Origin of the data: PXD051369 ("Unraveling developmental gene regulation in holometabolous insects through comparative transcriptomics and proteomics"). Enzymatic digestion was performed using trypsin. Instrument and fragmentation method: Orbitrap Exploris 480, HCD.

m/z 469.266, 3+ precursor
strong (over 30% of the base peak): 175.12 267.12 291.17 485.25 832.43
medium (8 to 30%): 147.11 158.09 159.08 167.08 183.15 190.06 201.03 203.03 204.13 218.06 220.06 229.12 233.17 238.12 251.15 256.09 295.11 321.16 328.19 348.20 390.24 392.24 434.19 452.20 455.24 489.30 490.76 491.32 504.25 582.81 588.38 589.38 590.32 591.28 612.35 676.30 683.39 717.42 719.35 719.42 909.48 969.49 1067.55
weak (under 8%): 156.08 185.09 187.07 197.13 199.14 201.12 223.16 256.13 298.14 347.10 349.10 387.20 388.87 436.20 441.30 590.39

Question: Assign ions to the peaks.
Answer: 158.09 -> y1-NH3, 175.12 -> y1, 238.12 -> internal PSA-H2O, 256.13 -> internal PSA, 298.14 -> internal APE, 387.20 -> y3, 388.87 -> y11+++, 455.24 -> y8++, 490.76 -> y9++, 582.81 -> y11++, 612.35 -> y5, 683.39 -> y6, 909.48 -> y8, 1067.55 -> y10

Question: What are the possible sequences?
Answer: LKPSAPEAPKPDR, 99%
Likely also present: GC(cam)EVVVSGK, charge 2, m/z 467.74; its peaks: 147.11 -> y1, 204.13 -> y2, 218.06 -> b2, 291.17 -> y3, 347.10 -> b3, 390.24 -> y4, 489.30 -> y5, 588.38 -> y6, 717.42 -> y7